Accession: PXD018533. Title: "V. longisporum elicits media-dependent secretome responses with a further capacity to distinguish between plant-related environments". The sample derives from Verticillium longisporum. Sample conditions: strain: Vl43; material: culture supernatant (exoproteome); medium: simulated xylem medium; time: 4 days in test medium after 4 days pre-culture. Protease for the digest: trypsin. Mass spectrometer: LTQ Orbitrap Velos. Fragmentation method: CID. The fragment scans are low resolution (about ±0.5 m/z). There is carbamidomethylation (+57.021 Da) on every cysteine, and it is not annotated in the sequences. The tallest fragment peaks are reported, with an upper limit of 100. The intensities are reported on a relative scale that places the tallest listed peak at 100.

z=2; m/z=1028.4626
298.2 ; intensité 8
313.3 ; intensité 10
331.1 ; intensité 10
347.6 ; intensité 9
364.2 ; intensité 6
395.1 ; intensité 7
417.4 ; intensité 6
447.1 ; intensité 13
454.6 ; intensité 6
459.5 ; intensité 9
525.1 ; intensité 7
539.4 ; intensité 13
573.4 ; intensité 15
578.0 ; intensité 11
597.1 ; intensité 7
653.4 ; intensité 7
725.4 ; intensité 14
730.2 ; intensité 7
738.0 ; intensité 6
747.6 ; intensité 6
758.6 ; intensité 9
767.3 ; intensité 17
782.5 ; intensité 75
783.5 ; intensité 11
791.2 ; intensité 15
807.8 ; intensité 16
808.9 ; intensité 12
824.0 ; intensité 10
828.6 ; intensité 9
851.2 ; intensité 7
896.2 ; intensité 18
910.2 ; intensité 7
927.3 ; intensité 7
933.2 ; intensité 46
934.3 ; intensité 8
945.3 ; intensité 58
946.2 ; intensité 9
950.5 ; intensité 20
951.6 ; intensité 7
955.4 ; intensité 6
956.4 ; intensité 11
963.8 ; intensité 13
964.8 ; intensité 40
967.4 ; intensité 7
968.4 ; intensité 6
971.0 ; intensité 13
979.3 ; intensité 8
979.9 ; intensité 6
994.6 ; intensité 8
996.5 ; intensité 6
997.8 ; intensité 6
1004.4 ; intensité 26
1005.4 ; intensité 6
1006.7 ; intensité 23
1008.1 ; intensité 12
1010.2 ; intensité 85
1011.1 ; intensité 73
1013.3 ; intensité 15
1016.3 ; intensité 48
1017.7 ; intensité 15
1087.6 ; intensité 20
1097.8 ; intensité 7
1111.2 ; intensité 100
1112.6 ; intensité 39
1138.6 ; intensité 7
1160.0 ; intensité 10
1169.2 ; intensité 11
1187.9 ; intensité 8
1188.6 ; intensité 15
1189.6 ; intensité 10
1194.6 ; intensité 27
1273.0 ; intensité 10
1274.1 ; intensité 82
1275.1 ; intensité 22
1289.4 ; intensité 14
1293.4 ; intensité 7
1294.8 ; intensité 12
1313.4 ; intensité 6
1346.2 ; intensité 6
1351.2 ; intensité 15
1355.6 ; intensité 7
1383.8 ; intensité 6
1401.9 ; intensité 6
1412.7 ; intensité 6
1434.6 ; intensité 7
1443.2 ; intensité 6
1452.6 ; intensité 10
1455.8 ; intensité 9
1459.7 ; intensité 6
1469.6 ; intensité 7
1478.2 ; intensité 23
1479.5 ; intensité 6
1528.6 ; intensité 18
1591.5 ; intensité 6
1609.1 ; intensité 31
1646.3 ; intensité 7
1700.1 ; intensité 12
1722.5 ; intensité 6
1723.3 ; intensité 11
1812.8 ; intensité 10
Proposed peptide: [-17.0265]-QSLYEYTTAAYGFMNWK (confidence 99%)
Modifications: cyclisation to pyroglutamate on the N-terminus; Molecular formula: C97H130N20O28S; Mass error: +1.1 ppm; Matched intensity: 30%; Bonds covered: 11 of 16; Precursor neutral mass: 2054.911 Da; Order not shown by the fragments: Q1-Y4, N15-K17
Assignments:
447.1,y3
578.0,y4
725.4,y5
782.5,y6
945.3,y7
1016.3,y8
1087.6,y9
1188.6,y10
1289.4,y11
1452.6,y12
791.2,y13 2+
767.3,b6
1111.2,b10
927.3,y7-H2O
1434.6,y12-H2O
851.2,b7-NH3
1313.4,b12-H2O
1591.5,b14-H2O
783.5,y6 iso1
946.2,y7 iso1
1189.6,y10 iso1